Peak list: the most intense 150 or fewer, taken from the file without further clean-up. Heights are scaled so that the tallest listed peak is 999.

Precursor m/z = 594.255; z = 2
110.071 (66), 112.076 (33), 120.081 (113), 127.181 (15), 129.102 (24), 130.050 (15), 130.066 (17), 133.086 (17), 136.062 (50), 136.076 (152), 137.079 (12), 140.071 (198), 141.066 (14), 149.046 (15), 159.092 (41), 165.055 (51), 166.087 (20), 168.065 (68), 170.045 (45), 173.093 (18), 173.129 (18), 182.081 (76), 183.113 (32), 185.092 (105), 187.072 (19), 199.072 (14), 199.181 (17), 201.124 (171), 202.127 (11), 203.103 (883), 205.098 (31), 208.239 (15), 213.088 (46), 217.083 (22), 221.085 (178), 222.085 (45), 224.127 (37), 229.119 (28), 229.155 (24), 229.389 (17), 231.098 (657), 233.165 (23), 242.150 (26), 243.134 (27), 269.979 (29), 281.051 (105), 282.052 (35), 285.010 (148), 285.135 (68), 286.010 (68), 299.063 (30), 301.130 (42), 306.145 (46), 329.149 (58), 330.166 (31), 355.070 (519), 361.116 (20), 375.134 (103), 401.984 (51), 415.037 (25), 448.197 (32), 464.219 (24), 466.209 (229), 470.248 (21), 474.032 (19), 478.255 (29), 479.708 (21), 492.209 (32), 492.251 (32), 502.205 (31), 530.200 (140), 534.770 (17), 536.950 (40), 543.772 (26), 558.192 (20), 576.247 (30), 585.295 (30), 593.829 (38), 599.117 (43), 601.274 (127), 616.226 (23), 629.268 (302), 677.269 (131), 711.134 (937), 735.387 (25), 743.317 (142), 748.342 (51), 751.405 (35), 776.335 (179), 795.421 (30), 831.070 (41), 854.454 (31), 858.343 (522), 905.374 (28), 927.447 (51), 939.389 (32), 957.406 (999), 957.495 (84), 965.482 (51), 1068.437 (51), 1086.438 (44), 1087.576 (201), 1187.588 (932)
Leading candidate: TEVDNYHFY, probability 0.99
Modified residues: none; Molecular formula: C55H70N12O18; Bonds covered: 7 of 8; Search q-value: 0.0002; From protein: Nuclear factor erythroid 2-related factor 2 (NFE2L2, Q16236); Location: 221-229; Species: Homo sapiens
Labelled peaks:
immonium H: 110.071
immonium F: 120.081
immonium Y: 136.076
immonium Y iso1: 137.079
y1: 182.081
internal EV-CO: 201.124
internal EV-CO iso1: 202.127
a2: 203.103
b2-H2O: 213.088
internal EV: 229.119
b2: 231.098
internal HF: 285.135
internal YH: 301.130
y2: 329.149
b3: 330.166
y3-H2O: 448.197
y3: 466.209
internal VDNY: 492.209
internal DNYH: 530.200
y4: 629.268
y5: 743.317
y6: 858.343
y7: 957.406
y8-H2O: 1068.437

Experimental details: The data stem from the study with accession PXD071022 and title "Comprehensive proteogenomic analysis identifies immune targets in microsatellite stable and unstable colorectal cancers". organism=Homo sapiens. Sample details: material: primary tumor tissue (colon); clinical group: colorectal signet ring cell carcinoma; extract: HLA class I peptides (W6/32 immunoprecipitation). Digestion protocol: none (no protease). Spectra were acquired on Orbitrap Ascend.